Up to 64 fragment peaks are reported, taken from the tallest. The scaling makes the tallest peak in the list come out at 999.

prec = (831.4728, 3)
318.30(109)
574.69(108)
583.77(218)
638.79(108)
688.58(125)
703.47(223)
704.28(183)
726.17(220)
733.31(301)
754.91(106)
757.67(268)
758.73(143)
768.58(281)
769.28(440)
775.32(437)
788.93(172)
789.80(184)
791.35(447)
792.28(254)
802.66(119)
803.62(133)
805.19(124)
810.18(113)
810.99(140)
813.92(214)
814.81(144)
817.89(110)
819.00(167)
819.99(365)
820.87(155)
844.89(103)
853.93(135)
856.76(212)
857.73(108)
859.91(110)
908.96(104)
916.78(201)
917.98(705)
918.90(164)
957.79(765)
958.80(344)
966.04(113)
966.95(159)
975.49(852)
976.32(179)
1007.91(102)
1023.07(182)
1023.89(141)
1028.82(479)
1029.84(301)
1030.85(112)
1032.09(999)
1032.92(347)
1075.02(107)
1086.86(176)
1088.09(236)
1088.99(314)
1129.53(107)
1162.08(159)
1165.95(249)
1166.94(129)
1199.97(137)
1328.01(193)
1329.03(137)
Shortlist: {"GLFIIDKEGIIQHATVNNLAIGR": 0.99}
Modifications: none
Precursor error: +2.2 ppm
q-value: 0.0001
Precursor neutral mass: 2491.397 Da
Residues the ladder does not order: G1-L2, E8-I10, N17-A20, I21-R23
Annotated peaks: 318.30 [b3], 574.69 [y11-H2O^2], 583.77 [y11^2], 733.31 [b13^2], 757.67 [y7], 758.73 [y7 13C], 768.58 [b14^2], 810.18 [b15-H2O^2], 853.93 [y16^2], 856.76 [y8], 857.73 [y8 13C], 859.91 [b16-H2O^2], 916.78 [b8 or b17-H2O^2], 917.98 [y17^2], 957.79 [y9], 958.80 [y9 13C], 975.49 [y18^2], 1028.82 [y10], 1029.84 [y10 13C], 1075.02 [b20^2], 1086.86 [b10], 1162.08 [y21^2], 1165.95 [y11], 1166.94 [y11 13C], 1199.97 [b11], 1328.01 [b12], 1329.03 [b12 13C]

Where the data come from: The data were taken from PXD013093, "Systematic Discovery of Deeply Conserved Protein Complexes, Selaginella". The sample analysed here came from Selaginella moellendorffii. Recorded for this sample: run type: fraction series; material: green tissue; extract: native protein extract, size exclusion chromatography; fraction: SEC fraction 20. The proteins had been digested by trypsin. Acquisition instrument: Orbitrap Fusion Lumos. Low-resolution MS/MS; allow 0.5 m/z on fragment masses.